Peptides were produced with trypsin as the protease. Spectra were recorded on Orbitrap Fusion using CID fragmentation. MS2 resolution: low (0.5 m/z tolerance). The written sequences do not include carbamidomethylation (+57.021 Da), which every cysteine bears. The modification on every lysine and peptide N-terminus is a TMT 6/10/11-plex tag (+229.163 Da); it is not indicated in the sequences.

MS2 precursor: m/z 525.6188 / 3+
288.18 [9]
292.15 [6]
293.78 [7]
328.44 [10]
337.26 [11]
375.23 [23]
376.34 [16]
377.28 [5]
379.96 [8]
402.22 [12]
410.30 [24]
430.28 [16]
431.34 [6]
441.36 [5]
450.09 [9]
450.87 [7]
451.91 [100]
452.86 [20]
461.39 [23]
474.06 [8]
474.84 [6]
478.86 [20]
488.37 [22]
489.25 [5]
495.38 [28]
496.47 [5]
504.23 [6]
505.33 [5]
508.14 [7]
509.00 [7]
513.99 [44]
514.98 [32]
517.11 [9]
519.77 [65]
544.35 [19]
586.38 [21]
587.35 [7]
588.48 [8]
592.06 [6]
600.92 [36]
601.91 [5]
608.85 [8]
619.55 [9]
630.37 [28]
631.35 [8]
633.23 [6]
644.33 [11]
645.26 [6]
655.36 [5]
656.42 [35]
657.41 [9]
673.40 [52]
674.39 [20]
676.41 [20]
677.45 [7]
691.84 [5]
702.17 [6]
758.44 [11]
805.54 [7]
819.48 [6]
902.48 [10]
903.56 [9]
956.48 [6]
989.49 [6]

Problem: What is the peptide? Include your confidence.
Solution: EVQSPEGMISLR, 99%

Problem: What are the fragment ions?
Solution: y8(2+) = 451.91; p-H2O(3+) = 519.77; b4 = 673.40; b9(2+) = 600.92; b4-NH3 = 656.42; y9(2+) = 495.38; y3 = 375.23; y4 = 488.37; b3 = 586.38; b7(2+) = 478.86; b4 iso1 = 674.39; y6 = 676.41; b8(2+) = 544.35; a2 = 430.28; b10(2+) = 644.33; y8 = 902.48; y2 = 288.18; b4-NH3 iso1 = 657.41; y11(2+) = 608.85; b3 iso1 = 587.35; y7 = 805.54; y6 iso1 = 677.45; b7 = 956.48; y9 = 989.49; b4-H2O = 655.36; y4 iso1 = 489.25; b11-H2O(2+) = 691.84

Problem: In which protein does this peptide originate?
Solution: Nucleolar protein 6 (NOL6, Q9H6R4), residues 808 to 819.

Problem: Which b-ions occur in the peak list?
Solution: b3, b4, b7, b8, b9 and b10.

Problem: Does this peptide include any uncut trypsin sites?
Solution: There are none.